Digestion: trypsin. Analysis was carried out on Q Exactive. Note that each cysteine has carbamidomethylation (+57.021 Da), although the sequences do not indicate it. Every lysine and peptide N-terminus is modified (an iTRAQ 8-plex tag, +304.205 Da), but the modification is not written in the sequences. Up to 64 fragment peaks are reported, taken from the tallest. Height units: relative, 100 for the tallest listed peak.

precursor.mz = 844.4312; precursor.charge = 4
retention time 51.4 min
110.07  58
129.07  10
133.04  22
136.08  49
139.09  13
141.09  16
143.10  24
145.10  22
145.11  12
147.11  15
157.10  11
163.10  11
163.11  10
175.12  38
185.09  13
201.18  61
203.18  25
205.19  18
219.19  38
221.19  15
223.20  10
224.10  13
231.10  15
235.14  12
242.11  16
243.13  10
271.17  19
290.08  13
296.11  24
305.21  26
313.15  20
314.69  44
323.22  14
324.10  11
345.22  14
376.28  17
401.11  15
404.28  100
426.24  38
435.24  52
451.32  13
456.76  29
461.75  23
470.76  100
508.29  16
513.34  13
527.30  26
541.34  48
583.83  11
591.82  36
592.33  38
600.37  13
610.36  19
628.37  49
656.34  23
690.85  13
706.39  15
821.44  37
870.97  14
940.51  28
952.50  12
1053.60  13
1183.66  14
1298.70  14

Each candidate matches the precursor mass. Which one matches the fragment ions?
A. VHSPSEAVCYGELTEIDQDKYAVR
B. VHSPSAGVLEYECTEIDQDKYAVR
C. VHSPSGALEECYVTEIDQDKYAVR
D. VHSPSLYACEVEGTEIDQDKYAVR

C, peptide VHSPSGALEECYVTEIDQDKYAVR.

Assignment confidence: high
Labelled peaks: 110.07 immonium H; 129.07 internal GA; 133.04 immonium C(cam); 136.08 immonium Y; 157.10 internal SP-CO; 175.12 y(1); 185.09 internal SP; 224.10 internal PSG-H2O; 231.10 internal TE; 242.11 internal PSG; 243.13 internal LE; 271.17 b(2)(2+); 290.08 internal EC; 296.11 internal CY-CO; 305.21 tag ion; 313.15 internal PSGA; 314.69 b(3)(2+); 324.10 internal CY; 345.22 y(3); 376.28 a(1); 404.28 b(1); 426.24 b(6)-H2O(2+); 435.24 b(6)(2+); 461.75 b(7)-H2O(2+); 470.76 b(7)(2+); 508.29 y(4); 513.34 a(2); 527.30 b(8)(2+); 541.34 b(2); 583.83 y(7)-NH3(2+); 591.82 b(9)(2+); 592.33 y(7)(2+); 600.37 a(3); 610.36 b(3)-H2O; 628.37 b(3); 656.34 b(10)(2+); 706.39 y(9)(2+); 821.44 y(11)(2+); 870.97 y(12)(2+); 940.51 b(7); 952.50 y(13)(2+); 1053.60 b(8); 1183.66 y(7); 1298.70 y(8)